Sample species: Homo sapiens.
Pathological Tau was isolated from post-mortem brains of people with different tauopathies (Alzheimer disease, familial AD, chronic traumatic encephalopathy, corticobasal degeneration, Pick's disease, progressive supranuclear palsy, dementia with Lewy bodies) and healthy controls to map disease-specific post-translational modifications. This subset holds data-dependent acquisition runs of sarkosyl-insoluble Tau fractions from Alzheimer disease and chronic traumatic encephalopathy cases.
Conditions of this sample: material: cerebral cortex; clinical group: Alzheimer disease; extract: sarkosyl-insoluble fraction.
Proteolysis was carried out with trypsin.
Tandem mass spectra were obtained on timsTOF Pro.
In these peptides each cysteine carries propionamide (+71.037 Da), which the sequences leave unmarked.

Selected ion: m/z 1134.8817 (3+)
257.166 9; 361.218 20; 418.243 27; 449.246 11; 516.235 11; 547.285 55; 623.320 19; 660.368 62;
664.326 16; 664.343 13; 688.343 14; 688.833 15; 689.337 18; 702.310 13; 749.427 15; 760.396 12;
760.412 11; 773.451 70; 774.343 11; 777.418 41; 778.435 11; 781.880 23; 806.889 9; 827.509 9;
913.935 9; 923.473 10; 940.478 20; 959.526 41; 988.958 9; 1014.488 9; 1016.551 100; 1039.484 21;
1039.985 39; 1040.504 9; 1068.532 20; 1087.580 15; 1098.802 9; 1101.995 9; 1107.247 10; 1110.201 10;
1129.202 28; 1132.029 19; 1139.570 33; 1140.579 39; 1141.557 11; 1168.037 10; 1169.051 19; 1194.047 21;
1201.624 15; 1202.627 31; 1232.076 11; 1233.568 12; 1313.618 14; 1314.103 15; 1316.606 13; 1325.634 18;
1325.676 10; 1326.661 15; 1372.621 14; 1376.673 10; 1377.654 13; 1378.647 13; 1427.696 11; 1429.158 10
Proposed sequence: LATYSQLYQAWTEGLDWCN(deam)AGWLLEGSVR
P(correct): 95%
PTMs: deamidation on N19
Molecular formula: C155H224N38O47S
Calculated monoisotopic mass: 3401.6027 Da
Explained intensity: 66%
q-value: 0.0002
Protein match: Hyaluronan and proteoglycan link protein 2 (HAPLN2, Q9GZV7)
Location: 177-205
Precursor neutral mass: 3401.623 Da
Matched peaks: 257.166 [y2-NH3], 361.218 [y3], 418.243 [y4], 449.246 [b4], 547.285 [y5], 660.368 [y6], 664.326 [b6], 688.833 [y12^2+], 689.337 [y12^2+ iso1], 760.396 [b7-NH3], 773.451 [y7], 777.418 [b7], 781.880 [y13^2+], 940.478 [b8], 959.526 [y8], 988.958 [y17^2+], 1016.551 [y9], 1039.484 [y18^2+], 1039.985 [y18^2+ iso1], 1068.532 [b9], 1087.580 [y10], 1129.202 [p-NH3^3+], 1139.570 [b10], 1140.579 [b10 iso1], 1168.037 [y20^2+], 1202.627 [y11], 1232.076 [y21^2+], 1313.618 [y22^2+], 1325.634 [b11], 1376.673 [y12]